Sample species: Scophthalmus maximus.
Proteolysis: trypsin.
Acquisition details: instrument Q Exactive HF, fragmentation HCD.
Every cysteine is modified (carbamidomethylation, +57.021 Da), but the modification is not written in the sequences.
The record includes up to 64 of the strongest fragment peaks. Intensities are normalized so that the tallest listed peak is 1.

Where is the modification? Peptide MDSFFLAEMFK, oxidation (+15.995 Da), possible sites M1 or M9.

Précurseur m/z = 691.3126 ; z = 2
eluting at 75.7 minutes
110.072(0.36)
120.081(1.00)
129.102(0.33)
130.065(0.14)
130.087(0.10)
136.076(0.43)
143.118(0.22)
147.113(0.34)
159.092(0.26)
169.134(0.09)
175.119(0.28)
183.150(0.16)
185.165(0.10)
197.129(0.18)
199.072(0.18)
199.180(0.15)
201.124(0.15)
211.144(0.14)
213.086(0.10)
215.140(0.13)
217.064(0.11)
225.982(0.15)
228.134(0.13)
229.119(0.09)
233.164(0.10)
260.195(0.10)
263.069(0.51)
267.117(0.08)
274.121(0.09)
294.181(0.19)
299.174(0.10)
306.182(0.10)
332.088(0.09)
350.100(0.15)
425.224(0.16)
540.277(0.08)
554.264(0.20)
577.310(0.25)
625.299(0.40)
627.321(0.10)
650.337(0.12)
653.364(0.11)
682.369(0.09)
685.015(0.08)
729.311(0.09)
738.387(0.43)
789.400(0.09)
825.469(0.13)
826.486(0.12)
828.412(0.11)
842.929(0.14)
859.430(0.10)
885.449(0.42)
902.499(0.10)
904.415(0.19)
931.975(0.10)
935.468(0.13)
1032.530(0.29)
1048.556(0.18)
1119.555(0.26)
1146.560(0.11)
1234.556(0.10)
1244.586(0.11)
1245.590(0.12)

The peptide is M(+15.99)DSFFLAEMFK, with the modification on M1. It is M1, and not M9, that fits b2 at 263.069, y6 at 738.387 and y7 at 885.449.

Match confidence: 0.99
Annotated peaks: 120.08 immonium F; 263.07 b2; 738.39 y6; 885.45 y7; 625.30 y5; 147.11 y1; 129.10 y1-H2O; 1032.53 y8; 1119.56 y9; 554.26 y4; 294.18 y2; 199.07 b2-CH4SO; 425.22 y3; 350.10 b3; 130.09 y1-NH3; 332.09 b3-H2O